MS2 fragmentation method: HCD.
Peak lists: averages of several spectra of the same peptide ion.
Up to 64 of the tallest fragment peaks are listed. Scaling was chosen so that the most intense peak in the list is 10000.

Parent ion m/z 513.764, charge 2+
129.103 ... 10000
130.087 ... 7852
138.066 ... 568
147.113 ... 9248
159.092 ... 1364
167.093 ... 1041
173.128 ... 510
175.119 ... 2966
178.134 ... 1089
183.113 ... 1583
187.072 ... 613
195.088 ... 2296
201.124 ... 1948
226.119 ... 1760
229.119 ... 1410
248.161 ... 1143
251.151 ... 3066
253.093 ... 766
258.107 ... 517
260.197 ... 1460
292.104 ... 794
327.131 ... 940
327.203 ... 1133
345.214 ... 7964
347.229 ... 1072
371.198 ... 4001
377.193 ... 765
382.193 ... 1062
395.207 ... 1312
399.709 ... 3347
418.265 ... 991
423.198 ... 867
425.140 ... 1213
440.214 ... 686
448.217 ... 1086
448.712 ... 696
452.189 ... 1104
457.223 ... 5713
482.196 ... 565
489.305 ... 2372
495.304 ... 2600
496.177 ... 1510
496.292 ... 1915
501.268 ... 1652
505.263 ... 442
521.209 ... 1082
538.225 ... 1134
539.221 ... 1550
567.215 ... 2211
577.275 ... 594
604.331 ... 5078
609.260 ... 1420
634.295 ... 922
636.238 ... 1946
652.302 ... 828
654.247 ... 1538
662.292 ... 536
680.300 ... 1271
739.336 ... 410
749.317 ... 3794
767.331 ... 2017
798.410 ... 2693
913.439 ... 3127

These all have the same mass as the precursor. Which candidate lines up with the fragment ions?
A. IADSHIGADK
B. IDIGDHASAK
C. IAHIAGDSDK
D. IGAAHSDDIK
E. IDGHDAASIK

Candidate E: IDGHDAASIK.

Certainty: almost certain
Identified fragments: y1-H2O+ (129.103), y1-NH3+ (130.087), y1+ (147.113), int GH-CO (167.093), int DA (187.072), int GH (195.088), a2+ (201.124), b2+ (229.119), int HD (253.093), int DAA (258.107), y2+ (260.197), y3+ (347.229), y7++ (371.198), a4+ (395.207), y8++ (399.709), y4+ (418.265), b4+ (423.198), int DGHD (425.140), y9-H2O++ (448.217), y9-NH3++ (448.712), y9++ (457.223), y5+ (489.305), b5+ (538.225), y6+ (604.331), b6+ (609.260), a7+ (652.302), b7-H2O+ (662.292), b7+ (680.300), a8+ (739.336), b8-H2O+ (749.317), b8+ (767.331), y8+ (798.410), y9+ (913.439)